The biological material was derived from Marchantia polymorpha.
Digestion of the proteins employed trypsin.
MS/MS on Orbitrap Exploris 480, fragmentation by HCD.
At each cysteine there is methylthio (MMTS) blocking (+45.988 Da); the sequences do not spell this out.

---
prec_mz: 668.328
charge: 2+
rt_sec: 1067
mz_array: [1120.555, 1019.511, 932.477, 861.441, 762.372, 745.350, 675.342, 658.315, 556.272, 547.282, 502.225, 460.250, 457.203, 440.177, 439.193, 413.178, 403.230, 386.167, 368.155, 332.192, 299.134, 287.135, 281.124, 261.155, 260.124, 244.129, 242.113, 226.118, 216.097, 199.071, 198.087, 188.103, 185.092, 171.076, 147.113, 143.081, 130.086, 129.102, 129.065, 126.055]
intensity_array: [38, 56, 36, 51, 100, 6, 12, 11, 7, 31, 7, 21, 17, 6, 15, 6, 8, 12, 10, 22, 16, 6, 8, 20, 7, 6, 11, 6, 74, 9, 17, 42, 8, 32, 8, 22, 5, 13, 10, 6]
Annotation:
147.113: y1
261.155: y2
332.192: y3
403.230: y4
460.250: y5
547.282: y6
675.342: y7
762.372: y8
861.441: y9
932.477: y10
1019.511: y11
1120.555: y12
216.097: b2
129.102: y1-H2O
130.086: y1-NH3
244.129: y2-NH3
658.315: y7-NH3
745.350: y8-NH3
198.087: b2-H2O
199.071: b2-NH3
299.134: b3-H2O
386.167: b4-H2O
457.203: b5-H2O
556.272: b6-H2O
188.103: a2
129.065: internal GA
143.081: internal AA
242.113: internal TSA-H2O
260.124: internal TSA
287.135: internal SGAA
Call: NTTSAVSQSGAANK - very strong, 99%
Elemental formula: C52H90N18O23 | Backbone bonds with an ion: 12 of 13 | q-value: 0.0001 | Species: Marchantia polymorpha | Stretches of unproven order: N1-T2